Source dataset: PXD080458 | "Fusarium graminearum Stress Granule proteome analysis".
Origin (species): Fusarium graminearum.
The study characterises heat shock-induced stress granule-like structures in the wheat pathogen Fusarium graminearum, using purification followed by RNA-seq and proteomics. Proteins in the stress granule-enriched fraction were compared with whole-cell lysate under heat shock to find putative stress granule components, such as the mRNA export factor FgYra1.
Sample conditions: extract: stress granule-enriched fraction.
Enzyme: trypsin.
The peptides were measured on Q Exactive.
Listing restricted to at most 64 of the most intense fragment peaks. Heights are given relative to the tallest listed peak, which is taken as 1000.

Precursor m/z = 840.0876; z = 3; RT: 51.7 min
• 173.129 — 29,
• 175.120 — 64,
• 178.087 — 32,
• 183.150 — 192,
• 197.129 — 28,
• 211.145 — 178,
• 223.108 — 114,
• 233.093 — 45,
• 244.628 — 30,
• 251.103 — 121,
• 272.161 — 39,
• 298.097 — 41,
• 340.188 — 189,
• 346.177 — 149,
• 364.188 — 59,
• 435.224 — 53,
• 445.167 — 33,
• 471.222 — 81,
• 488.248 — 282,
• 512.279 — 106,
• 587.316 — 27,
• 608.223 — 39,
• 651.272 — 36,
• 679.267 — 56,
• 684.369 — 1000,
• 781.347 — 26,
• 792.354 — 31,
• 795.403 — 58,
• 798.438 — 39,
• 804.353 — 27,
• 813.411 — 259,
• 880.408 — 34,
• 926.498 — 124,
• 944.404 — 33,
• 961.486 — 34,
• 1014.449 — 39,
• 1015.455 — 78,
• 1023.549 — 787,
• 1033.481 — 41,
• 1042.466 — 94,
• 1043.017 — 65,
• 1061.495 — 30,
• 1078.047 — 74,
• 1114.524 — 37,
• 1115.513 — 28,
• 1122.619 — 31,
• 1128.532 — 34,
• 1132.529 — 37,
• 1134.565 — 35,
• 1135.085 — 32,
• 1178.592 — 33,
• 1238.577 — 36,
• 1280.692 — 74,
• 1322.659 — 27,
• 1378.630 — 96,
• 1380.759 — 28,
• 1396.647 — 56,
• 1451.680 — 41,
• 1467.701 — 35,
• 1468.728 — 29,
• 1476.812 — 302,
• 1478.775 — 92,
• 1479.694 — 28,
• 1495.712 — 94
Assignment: YSIAYFC(+57.02)HPVGTVPLEPVPSER
Estimated confidence: high, 99%
Could also be: none in contention
Error: +1.9 ppm
Backbone bonds with an ion: 13 of 21
Source protein: Fe2OG dioxygenase domain-containing protein (FUG_LOCUS244972, A0A2H3FV83)
Location: 299-320
Taxon: Gibberella zeae
Identified fragments: y1 = 175.12, y4 = 488.25, y4^2 = 244.63, y5 = 587.32, y6 = 684.37, y7 = 813.41, y8 = 926.50, y9 = 1023.55, y9^2 = 512.28, y10 = 1122.62, y12 = 1280.69, y14 = 1476.81, y19^2 = 1078.05, b2 = 251.10, b3 = 364.19, b4 = 435.22, b10 = 1238.58, b12 = 1396.65, b13 = 1495.71, y4-NH3 = 471.22, y7-H2O = 795.40, y15-H2O^2 = 798.44, b2-H2O = 233.09, b3-H2O = 346.18, b12-H2O = 1378.63, a2 = 223.11, internal-PL-CO = 183.15, internal-PV = 197.13, internal-PL = 211.15, internal-SIA = 272.16, internal-C(+57.02)H = 298.10, internal-PLE = 340.19, internal-FC(+57.02)H = 445.17